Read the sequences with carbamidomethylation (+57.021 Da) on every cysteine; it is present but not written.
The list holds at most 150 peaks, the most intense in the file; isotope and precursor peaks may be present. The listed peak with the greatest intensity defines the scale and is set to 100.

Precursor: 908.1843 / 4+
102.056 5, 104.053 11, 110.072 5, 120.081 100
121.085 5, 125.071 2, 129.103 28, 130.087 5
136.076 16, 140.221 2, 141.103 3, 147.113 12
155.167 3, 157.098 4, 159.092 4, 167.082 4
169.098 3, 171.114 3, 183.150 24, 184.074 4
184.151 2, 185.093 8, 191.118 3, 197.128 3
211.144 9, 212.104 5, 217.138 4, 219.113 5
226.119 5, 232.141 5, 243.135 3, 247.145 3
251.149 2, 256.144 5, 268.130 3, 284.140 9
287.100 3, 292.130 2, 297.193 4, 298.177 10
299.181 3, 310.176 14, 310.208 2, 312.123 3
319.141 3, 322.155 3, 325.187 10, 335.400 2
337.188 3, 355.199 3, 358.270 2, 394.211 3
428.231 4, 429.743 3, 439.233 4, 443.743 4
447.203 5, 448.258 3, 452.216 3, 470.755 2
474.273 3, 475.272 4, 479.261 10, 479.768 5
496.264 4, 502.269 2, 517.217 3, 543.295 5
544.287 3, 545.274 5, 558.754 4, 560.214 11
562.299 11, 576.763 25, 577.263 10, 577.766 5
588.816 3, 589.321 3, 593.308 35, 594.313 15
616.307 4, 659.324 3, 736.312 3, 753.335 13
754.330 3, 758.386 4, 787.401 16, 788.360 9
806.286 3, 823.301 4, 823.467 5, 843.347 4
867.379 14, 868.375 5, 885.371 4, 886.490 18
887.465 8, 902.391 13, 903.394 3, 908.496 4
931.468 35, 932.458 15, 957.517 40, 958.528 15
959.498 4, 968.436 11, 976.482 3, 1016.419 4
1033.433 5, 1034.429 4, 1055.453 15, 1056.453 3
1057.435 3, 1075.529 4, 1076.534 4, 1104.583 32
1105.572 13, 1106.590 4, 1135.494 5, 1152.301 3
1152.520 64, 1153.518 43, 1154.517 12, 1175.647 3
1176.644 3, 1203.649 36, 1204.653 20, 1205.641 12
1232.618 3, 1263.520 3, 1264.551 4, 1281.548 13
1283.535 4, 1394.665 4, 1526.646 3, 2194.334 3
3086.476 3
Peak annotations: y1 (147.11), y2 (310.18), y3 (496.26), y4 (593.31), y5 (753.34), y6 (867.38), y7 (968.44), y8 (1055.45), y9 (1152.52), y9 2+ (576.76), y10 (1281.55), y11 (1394.67), b4 (448.26), b5 (562.30), b8 (787.40), b8 2+ (394.21), b9 (886.49), b9 2+ (443.74), b10 (957.52), b10 2+ (479.26), b11 (1104.58), b12 (1203.65), y1-H2O (129.10), y1-NH3 (130.09), y5-NH3 (736.31), y9-NH3 (1135.49), y10-NH3 (1264.55), b2-NH3 (211.14), b5-H2O (544.29), b5-NH3 (545.27), b10-NH3 2+ (470.76), internal PA-CO (141.10), internal VG (157.10), internal PS-H2O (167.08), internal PA (169.10), internal VA (171.11), internal PS (185.09), internal AF-CO (191.12), internal VP (197.13), internal NP (212.10), internal AF (219.11), internal PAG (226.12), internal LE (243.14), internal FV (247.15), internal PW-CO (256.14), internal PW (284.14), internal NGD (287.10), internal SGF (292.13), internal PIS (298.18), internal GFN (319.14), internal PAGV (325.19), internal PISG (355.20), internal PWY (447.20), internal PISGF (502.27), internal PAGVAF (543.30), internal PSTNC (560.21), internal PISGFN (616.31), Imm-E (102.06), Imm-M (104.05), Imm-F (120.08), Imm-Y (136.08), Imm-W (159.09), Imm-F M+1 (121.09), internal PIS M+1 (299.18), y9 2+ M+1 (577.26), y9 2+ M+2 (577.77), y4 M+1 (594.31), y6 M+1 (868.38), b10 M+1 (958.53), y8 M+1 (1056.45), y9 M+1 (1153.52), y9 M+2 (1154.52), b12 M+1 (1204.65)
Peptide: KVGYNPAGVAFVPISGFNGDNMLEPSTNCPWYK
Probability: 0.99
Also possible: none found
Formula: C165H241N41O48S2
Precursor mass error: -1.1 ppm
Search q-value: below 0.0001
Organism: Neurospora crassa

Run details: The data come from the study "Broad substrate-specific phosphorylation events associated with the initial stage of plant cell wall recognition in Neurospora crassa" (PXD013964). Material from Neurospora crassa was analysed. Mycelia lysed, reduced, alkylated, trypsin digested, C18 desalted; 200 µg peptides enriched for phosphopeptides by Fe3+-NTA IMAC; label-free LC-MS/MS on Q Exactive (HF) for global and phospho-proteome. Conditions of this sample: strain: FGSC 2489; genotype: wild type; medium: Vogel's salts, pre-grown on 2% sucrose; treatment: cellobiose; dose: 0.5%; time: 2 minute. Proteolytic enzyme: trypsin.